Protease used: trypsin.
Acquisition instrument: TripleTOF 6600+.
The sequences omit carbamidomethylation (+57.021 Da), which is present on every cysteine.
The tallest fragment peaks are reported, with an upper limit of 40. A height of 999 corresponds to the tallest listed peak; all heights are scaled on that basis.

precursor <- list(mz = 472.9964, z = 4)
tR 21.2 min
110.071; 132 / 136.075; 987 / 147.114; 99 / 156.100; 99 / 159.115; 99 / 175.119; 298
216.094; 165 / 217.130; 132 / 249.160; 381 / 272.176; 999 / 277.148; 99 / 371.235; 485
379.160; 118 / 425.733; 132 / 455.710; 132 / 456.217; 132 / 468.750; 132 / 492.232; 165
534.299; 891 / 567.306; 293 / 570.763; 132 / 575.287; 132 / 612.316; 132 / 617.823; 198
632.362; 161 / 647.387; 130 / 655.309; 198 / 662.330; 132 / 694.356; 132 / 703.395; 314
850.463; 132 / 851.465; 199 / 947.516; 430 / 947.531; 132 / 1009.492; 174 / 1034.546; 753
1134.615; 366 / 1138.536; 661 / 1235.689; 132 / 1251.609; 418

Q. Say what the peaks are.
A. [(147.114, "y1+"), (632.362, "y5+"), (703.395, "y6+"), (850.463, "y7+"), (425.733, "y7++"), (947.516, "y8+"), (1034.546, "y9+"), (567.306, "y10++"), (617.823, "y11++"), (655.309, "b5+"), (249.160, "a2+"), (379.160, "internal-SQY"), (136.075, "imm. Y")]

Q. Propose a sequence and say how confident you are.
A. YISQYTVSPFATRPMK [99%]

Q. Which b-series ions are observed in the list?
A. b5.